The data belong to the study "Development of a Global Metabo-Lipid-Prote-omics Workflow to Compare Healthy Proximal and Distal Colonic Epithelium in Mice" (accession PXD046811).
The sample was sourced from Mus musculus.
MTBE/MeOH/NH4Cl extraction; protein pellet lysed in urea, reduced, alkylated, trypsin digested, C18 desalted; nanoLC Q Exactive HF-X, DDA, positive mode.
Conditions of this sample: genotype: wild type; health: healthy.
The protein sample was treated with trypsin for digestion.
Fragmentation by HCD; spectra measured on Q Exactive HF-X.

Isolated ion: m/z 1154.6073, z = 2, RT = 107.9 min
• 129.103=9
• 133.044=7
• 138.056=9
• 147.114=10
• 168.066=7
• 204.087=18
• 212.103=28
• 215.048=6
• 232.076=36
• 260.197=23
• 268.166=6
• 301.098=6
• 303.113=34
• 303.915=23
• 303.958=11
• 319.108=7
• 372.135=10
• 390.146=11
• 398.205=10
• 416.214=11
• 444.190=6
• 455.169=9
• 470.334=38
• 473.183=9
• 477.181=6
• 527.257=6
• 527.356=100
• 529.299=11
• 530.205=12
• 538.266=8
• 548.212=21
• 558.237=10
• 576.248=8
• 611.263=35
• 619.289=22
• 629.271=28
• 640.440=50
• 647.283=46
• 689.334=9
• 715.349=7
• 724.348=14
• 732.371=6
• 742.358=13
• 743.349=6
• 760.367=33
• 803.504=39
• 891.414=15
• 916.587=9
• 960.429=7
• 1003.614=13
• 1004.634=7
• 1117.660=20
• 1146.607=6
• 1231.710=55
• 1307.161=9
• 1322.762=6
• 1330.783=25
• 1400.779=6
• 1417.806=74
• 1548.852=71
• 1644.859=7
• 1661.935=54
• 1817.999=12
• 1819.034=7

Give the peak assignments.
147.114: y1 +K
260.197: y2 +L
470.334: y4 +PI
527.356: y5 +G
640.440: y6 +L
803.504: y7 +Y
916.587: y8 +L
1003.614: y9 +S
1117.660: y10 +N
1231.710: y11 +N
1330.783: y12 +V
1417.806: y13 +S
1548.852: y14 +M
1661.935: y15 +I
232.076: b2 +AC(+57.02)
303.113: b3 +A
390.146: b4 +S
548.212: b6 +TG
647.283: b7 +V
760.367: b8 +I
891.414: b9 +M
129.103: y1-H2O
1400.779: y13-NH3
372.135: b4-H2O
473.183: b5-H2O
530.205: b6-H2O
629.271: b7-H2O
742.358: b8-H2O
960.429: b10-H2O
619.289: a7
732.371: a8
268.166: internal LGP
301.098: internal C(+57.02)AS-H2O
319.108: internal C(+57.02)AS
133.044: immonium C(cam)

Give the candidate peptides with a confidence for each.
AC(+57.02)ASTGVIMSVNNSLYLGPILK - 99%

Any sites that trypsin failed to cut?
Missed cleavages: none.